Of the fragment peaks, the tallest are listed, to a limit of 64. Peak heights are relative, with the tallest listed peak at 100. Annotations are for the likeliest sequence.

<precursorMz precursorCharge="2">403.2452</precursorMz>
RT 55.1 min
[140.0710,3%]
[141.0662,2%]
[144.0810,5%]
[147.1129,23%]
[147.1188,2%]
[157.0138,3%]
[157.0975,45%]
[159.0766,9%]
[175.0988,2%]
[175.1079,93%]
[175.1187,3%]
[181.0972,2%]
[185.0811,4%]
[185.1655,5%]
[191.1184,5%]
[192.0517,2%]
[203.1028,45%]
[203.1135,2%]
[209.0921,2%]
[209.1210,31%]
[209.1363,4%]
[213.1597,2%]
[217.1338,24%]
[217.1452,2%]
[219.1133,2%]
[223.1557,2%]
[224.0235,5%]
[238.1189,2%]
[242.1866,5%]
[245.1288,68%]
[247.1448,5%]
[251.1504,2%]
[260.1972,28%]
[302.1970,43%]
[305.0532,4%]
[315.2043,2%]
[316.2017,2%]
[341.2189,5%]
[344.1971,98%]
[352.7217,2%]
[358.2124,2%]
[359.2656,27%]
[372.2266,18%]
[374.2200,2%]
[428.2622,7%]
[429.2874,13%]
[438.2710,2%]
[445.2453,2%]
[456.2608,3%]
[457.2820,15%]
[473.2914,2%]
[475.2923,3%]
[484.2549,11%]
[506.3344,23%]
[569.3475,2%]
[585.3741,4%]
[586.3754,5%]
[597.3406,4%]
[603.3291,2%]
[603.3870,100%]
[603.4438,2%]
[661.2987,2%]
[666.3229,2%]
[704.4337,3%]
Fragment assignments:
147.11  y1 +K
260.20  y2 +I
359.27  y3 +V
506.33  y4 +F
603.39  y5 +P
302.20  y5++
704.43  y6 +T
352.72  y6++
203.10  b2 +TT
242.19  y2-H2O
175.11  a2
185.17  internal-VI-CO
213.16  internal-VI
217.13  internal-PF-CO
245.13  internal-PF
247.14  internal-FV
344.20  internal-PFV
445.25  internal-TPFV
457.28  internal-PFVI
Suggested sequence: TTPFVIK
Match probability: 99%
Mods: none | Formula: C39H64N8O10 | Matched intensity: 72% | Bond coverage: 6 of 6 | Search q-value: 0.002 | Residues whose order the peaks leave open: none

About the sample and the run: This sample is of Mus musculus origin. Sample details: material: cerebrospinal fluid. Proteins were cut into peptides with trypsin. Spectra from Q Exactive HF, fragmentation method HCD.